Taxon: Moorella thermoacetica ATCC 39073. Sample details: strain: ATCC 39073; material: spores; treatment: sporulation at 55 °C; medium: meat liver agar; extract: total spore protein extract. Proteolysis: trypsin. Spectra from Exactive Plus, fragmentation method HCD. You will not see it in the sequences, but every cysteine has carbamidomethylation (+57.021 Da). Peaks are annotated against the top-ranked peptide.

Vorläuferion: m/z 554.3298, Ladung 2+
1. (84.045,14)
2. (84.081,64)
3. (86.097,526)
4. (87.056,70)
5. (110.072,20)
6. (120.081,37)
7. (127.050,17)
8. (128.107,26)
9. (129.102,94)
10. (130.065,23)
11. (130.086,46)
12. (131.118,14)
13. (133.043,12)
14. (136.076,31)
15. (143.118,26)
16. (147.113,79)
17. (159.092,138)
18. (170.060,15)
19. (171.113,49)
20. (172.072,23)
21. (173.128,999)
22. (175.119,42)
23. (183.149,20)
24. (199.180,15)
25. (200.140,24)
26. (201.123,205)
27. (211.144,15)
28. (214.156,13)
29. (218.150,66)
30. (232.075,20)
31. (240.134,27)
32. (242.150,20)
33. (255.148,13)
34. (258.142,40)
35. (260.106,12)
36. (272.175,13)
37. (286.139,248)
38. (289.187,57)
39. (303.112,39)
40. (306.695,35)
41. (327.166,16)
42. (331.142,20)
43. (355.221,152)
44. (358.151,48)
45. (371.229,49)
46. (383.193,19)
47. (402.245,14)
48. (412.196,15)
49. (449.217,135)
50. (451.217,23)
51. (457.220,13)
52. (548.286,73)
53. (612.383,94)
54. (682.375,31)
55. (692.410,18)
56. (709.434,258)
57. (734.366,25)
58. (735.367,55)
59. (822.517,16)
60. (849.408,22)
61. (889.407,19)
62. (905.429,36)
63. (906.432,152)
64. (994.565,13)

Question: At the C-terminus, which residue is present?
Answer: It is arginine (R).

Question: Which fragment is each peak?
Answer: {"y1 +R": 175.12, "y3 +LN": 402.25, "y5 +PI": 612.38, "y5^2": 306.70, "y6 +P": 709.43, "y6^2": 355.22, "y7 +L": 822.52, "y9 +GD": 994.57, "b2 +LG": 171.11, "b3 +D": 286.14, "y6-NH3": 692.41, "a2": 143.12, "a3": 258.14, "int. GDLP": 383.19, "immonium L/I": 86.10, "immonium N": 87.06}

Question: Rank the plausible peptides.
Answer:
1) LGDLPPILNR, probability 99%

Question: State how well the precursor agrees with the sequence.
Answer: The m/z should be 554.3297 in theory, so the error is +0.2 ppm.

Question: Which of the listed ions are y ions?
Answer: y1, y3, y5, y6, y7 and y9.